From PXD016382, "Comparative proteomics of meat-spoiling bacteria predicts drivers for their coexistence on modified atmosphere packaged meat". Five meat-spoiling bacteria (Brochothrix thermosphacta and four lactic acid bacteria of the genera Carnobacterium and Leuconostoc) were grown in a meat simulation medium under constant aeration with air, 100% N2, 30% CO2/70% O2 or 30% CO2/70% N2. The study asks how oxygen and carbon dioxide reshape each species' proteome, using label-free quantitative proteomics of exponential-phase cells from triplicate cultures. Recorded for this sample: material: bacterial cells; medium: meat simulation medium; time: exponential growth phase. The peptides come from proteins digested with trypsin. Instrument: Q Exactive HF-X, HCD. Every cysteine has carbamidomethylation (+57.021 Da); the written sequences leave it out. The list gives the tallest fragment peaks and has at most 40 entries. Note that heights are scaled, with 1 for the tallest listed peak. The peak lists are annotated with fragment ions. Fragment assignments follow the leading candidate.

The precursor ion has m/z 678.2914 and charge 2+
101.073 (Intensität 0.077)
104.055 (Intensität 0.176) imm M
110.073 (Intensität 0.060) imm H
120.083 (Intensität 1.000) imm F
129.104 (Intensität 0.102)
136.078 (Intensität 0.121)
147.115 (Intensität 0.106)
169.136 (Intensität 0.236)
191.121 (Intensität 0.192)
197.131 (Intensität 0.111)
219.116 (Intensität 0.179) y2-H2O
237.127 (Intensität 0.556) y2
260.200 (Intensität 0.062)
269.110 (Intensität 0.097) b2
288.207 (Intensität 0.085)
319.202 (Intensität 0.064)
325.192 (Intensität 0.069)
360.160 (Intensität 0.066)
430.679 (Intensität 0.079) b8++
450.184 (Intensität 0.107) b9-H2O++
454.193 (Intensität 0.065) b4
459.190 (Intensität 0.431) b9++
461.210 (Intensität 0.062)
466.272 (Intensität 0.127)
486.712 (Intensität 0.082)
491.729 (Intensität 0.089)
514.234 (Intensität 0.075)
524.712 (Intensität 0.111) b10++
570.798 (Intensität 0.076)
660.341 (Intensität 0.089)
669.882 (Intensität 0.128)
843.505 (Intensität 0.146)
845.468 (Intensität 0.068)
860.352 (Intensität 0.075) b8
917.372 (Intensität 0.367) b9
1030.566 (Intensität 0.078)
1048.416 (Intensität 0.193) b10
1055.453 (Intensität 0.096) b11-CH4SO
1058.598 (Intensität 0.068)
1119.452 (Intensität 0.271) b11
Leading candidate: MHNASTM(ox)AGMAFA, confident, 99%
Chemical formula: C55H86N16O18S3; Mass error: +15.8 ppm; Bonds covered: 6 of 12; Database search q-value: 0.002